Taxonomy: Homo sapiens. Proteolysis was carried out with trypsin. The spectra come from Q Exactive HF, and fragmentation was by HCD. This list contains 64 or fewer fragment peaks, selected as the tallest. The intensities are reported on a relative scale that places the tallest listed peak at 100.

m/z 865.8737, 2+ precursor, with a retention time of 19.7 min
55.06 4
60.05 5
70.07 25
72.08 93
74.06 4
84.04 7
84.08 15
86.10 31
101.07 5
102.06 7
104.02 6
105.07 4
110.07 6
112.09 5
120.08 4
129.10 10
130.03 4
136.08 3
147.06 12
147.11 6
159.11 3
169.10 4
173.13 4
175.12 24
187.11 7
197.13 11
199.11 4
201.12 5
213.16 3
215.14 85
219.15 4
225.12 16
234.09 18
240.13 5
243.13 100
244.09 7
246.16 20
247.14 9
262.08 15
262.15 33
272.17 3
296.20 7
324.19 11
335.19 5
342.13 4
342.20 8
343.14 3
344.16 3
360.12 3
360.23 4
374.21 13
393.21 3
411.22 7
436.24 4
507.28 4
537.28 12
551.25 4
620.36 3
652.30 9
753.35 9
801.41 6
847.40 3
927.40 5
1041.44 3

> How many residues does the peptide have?
It has 14 residues.

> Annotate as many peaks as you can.
60.05: imm(S), 72.08: imm(V), 74.06: imm(T), 84.04: imm(E-H2O), 86.10: imm(L/I), 101.07: imm(Q), 102.06: a1, 112.09: imm(R-NH3), 136.08: imm(Y), 159.11: internal VS-CO, 169.10: internal VS-H2O, 175.12: y1, 187.11: internal VS, 213.16: internal LV, 215.14: a2, 225.12: b2-H2O, 234.09: internal SC[+71.0371]-CO, 243.13: b2, 246.16: y2, 262.08: internal SC[+71.0371], 324.19: b3-H2O, 342.20: b3, 374.21: y3, 411.22: b4-H2O, 537.28: y4, 652.30: y5, 753.35: y6, 927.40: y7, 1041.44: y8

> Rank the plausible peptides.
{"ELVSC[+71.0371]SNC[+71.0371]TDYQAR": "confident, 99%"}